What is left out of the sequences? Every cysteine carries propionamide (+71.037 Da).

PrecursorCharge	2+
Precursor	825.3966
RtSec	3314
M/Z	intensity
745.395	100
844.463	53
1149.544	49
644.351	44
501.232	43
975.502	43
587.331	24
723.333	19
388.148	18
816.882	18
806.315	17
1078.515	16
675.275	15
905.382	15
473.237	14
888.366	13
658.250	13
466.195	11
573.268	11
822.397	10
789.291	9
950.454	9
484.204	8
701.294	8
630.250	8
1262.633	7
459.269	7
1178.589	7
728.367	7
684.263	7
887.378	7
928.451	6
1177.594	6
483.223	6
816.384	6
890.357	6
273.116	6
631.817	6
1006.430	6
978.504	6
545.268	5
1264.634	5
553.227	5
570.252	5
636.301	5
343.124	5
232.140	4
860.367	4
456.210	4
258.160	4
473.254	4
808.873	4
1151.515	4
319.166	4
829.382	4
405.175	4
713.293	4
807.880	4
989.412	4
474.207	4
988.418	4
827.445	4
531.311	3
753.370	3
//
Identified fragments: 232.140 [y2]; 388.148 [b4]; 459.269 [y4]; 473.237 [a5]; 483.223 [b5-H2O]; 484.204 [b5-NH3]; 501.232 [b5]; 587.331 [y6]; 631.817 [y12++]; 644.351 [y7]; 658.250 [b6-NH3]; 675.275 [b6]; 728.367 [y8-NH3]; 745.395 [y8]; 789.291 [b7-NH3]; 806.315 [b7]; 816.384 [p-H2O++]; 816.882 [p-NH3++]; 827.445 [y9-NH3]; 844.463 [y9]; 887.378 [b8-H2O]; 888.366 [b8-NH3]; 905.382 [b8]; 975.502 [y10]; 988.418 [b9-H2O]; 989.412 [b9-NH3]; 1006.430 [b9]; 1149.544 [y11]; 1262.633 [y12]
Peptide call: DTGNLCMVTGGANLGR
Est. probability: 0.99
Lower-ranked matches: n/a
Modified residues: only the fixed ones; Formula: C65H112N22O24S2; Calculated mass: 1648.7661 Da; Intensity explained: 72%; Backbone bonds with an ion: 9 of 15; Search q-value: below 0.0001; Species: Homo sapiens; Observed mass: 1648.779 Da

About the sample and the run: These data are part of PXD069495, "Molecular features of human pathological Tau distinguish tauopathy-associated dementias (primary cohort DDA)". The sample comes from Homo sapiens. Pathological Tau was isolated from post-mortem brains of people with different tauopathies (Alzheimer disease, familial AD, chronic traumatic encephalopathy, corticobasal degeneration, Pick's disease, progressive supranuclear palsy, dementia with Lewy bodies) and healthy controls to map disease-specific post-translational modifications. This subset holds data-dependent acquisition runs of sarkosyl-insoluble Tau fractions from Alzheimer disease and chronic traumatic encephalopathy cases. Experimental condition: material: cerebral cortex; clinical group: chronic traumatic encephalopathy; extract: sarkosyl-insoluble fraction. Protease: trypsin. Instrument: timsTOF Pro.